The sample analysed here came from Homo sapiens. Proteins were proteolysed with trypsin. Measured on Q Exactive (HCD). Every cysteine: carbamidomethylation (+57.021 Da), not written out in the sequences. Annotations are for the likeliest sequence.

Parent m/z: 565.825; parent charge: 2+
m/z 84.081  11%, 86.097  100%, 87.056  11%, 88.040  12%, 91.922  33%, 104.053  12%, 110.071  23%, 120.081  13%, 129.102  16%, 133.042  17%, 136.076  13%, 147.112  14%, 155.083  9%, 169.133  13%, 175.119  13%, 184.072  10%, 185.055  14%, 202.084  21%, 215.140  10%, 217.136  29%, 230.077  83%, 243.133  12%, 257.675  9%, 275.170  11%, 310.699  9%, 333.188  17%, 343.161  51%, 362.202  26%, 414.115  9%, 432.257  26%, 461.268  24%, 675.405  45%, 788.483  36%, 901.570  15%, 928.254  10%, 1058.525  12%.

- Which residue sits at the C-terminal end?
  The residue is lysine (K).

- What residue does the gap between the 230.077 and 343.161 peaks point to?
  Measured gap 113.084 versus residue mass 113.084: a match to leucine or isoleucine (L/I).

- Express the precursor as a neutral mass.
  Neutral mass = 2 × (m/z − 1.00728) = 1129.635 Da.

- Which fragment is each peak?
  147.11: y1 | 275.17: y2 | 362.20: y3 | 461.27: y4 | 675.41: y6 | 788.48: y7 | 901.57: y8 | 230.08: b2 | 343.16: b3 | 129.10: y1-18 | 87.06: a1 | 202.08: a2 | 215.14: internal-IT | 84.08: immonium K-17 | 86.10: immonium L/I | 88.04: immonium D

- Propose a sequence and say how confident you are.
  NDIITIVSQK
Reliability: near certain, 99%

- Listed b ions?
  b2 and b3.

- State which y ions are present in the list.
  y1, y2, y3, y4, y6, y7 and y8.

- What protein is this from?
  Small G protein signaling modulator 3 (SGSM3, Q96HU1), residues 504 to 513.

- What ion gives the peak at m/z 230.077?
  The signal at m/z 230.077 corresponds to b2, namely the first 2 residues (ND), charge 1+.